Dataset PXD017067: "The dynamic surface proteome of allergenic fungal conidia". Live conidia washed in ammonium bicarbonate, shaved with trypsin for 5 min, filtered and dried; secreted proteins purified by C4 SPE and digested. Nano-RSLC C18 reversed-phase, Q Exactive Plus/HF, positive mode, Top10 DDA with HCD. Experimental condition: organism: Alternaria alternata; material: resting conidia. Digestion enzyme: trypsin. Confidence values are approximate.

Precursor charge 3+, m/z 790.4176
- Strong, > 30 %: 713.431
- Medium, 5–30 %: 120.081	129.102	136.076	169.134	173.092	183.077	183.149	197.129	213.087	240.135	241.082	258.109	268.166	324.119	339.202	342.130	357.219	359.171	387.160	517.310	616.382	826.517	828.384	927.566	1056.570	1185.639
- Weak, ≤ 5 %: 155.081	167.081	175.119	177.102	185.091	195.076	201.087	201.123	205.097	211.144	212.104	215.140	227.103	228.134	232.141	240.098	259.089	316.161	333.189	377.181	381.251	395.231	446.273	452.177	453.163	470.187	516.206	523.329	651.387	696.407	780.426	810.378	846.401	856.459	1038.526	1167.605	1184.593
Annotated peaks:
mz,ion
175.119,y1
232.141,y2
333.189,y3
446.273,y4
517.310,y5
616.382,y6
713.431,y7
357.219,y7++
826.517,y8
927.566,y9
1185.639,y11
1056.570,y19++
201.087,b2
258.109,b3
846.401,b8
1184.593,b11
316.161,y3-NH3
696.407,y7-NH3
183.077,b2-H2O
240.098,b3-H2O
516.206,b5-H2O
828.384,b8-H2O
1038.526,b10-H2O
173.092,a2
167.081,internal PS-H2O
169.134,internal PV-CO
177.102,internal GF-CO
183.149,internal PI-CO
185.091,internal PS
197.129,internal PV
205.097,internal GF
211.144,internal PI
215.140,internal TI
268.166,internal PVA
339.202,internal PIQ
381.251,internal IPVA
395.231,internal PSPI
120.081,immonium F
Peptide call: EAGFEKPSPIQEETIPVALTGR
P(correct): 99%
Chemical formula: C105H169N27O35 | Monoisotopic mass: 2368.2274 Da | Precursor mass error: +1.5 ppm | Backbone bonds with an ion: 13 of 21 | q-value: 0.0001 | Specificity: one end was not made by the enzyme | Stretches of unproven order: E1-A2, F4-S8, P9-Q11